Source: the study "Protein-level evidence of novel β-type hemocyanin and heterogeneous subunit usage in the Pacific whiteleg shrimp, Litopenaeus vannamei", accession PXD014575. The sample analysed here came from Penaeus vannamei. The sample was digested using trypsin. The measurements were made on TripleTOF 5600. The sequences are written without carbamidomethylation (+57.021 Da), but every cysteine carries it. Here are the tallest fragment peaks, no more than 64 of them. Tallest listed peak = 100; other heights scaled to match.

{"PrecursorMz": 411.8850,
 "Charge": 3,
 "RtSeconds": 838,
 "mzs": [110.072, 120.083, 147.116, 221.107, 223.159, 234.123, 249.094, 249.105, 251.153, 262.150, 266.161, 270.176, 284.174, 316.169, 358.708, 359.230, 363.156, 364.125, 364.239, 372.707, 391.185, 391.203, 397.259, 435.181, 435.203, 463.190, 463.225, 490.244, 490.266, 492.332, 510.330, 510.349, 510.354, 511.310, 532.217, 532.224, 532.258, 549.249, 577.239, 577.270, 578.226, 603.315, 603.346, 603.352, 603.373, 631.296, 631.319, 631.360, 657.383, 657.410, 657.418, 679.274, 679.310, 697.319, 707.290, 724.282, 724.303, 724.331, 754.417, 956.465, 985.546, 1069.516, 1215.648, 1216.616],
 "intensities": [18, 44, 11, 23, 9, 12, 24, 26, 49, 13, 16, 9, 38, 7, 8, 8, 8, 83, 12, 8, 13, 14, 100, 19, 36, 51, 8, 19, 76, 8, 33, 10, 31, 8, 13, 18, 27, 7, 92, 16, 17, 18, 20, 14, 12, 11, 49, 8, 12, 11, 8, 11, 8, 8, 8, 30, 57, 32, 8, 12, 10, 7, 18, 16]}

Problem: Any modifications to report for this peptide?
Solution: Yes, modified as follows: cyclisation to pyroglutamate on the N-terminus.

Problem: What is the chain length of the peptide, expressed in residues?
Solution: It contains 10 residues.

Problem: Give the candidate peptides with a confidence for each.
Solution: {"[Gln->pyro-Glu]-QHDVNFLLHK": "firm"}

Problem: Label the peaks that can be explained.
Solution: immonium H (110.072); immonium F (120.083); y1 (147.116); a2 (221.107); b2 (249.094); int(LH) (251.153); y2-H2O (266.161); y2 (284.174); b3 (364.125); y3 (397.259); b4 (463.190); y4-H2O (492.332); y4 (510.349); b5 (577.239); y5 (657.410); b6-NH3 (707.290); b6 (724.303); y6-NH3 (754.417); y8 (985.546); b9-H2O (1069.516)

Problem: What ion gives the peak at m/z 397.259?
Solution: m/z 397.259: y3, the last 3 residues (LHK), charge 1+.

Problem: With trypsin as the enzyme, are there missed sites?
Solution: No.

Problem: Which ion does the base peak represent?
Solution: At m/z 397.259 the ion is y3, which denotes the last 3 residues (LHK), charge 1+.